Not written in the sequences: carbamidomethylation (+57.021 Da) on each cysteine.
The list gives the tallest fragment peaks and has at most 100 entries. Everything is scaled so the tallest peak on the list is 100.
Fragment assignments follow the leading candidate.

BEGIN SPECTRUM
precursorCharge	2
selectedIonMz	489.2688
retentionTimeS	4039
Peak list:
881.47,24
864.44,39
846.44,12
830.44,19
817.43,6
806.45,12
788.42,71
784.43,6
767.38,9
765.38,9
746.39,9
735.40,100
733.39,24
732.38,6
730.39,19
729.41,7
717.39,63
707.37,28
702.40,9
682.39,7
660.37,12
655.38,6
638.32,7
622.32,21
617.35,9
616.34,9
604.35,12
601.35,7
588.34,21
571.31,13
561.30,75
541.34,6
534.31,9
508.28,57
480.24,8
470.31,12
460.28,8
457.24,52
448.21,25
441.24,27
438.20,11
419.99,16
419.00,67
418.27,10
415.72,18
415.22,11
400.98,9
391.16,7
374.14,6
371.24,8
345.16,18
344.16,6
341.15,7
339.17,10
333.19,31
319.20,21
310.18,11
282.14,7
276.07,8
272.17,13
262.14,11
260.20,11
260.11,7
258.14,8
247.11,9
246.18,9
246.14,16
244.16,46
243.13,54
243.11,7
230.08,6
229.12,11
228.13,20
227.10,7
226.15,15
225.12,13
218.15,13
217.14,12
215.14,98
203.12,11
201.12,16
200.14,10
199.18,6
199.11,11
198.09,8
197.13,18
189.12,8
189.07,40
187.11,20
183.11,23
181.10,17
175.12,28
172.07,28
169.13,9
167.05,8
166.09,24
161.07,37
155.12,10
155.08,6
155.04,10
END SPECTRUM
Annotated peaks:
ion	m/z
y2	310.18
y4	508.28
y5	622.32
y6	735.40
y7	864.44
b2	243.13
y6-H2O	717.39
y7-H2O	846.44
b2-H2O	225.12
a2	215.14
Putative peptide: LELNPTYK [confident, 99%]
PTMs: none
Molecular formula: C45H72N10O14
Monoisotopic mass: 976.5229 Da
Protein's organism: Aquifex aeolicus
Precursor neutral mass: 976.523 Da
Specificity: one end was not made by the enzyme
Order not shown by the fragments: P5-T6, Y7-K8

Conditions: Sample origin: Aquifex aeolicus. Recorded for this sample: strain: VF5; material: cells; medium: SME mineral medium with thiosulfate under H2/CO2; time: late exponential phase; extract: total protein extract (5% SDS), S-Trap digestion. Digestion of the proteins employed trypsin. Instrument: Q Exactive; fragmentation: HCD.